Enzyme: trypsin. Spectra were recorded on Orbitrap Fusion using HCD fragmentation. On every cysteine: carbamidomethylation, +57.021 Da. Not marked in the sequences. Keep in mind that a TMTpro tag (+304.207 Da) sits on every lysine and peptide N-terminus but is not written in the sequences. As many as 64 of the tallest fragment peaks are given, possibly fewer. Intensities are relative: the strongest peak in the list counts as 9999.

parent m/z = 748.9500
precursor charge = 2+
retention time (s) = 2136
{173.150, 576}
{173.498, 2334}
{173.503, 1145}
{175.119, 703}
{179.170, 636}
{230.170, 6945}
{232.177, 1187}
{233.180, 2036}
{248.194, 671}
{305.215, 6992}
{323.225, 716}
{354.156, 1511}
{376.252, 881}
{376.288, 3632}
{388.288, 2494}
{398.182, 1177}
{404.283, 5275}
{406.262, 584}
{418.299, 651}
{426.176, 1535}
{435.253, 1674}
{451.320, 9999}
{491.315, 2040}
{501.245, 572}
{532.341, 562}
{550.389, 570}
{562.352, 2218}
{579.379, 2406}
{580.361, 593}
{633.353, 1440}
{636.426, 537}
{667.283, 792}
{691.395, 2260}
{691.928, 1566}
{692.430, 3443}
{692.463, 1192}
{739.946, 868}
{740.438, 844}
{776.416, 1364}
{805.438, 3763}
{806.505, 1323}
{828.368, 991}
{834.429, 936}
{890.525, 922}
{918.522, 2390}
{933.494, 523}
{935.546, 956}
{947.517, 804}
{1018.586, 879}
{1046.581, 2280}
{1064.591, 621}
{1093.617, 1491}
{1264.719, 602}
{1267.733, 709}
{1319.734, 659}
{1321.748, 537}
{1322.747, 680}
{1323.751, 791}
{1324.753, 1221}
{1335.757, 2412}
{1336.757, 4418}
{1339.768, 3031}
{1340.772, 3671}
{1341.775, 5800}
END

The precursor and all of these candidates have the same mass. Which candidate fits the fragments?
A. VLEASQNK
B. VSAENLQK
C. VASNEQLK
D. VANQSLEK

B.

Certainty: 99%
Explained peaks:
305.215: intact tag
376.288: a1
404.283: b1
451.320: y1
491.315: b2
562.352: b3
579.379: y2
691.395: b4
692.463: y3
739.946: parent-H2O^2+
740.438: parent-NH3^2+
805.438: b5
806.505: y4
890.525: a6
918.522: b6
935.546: y5
1018.586: a7
1046.581: b7
1093.617: y7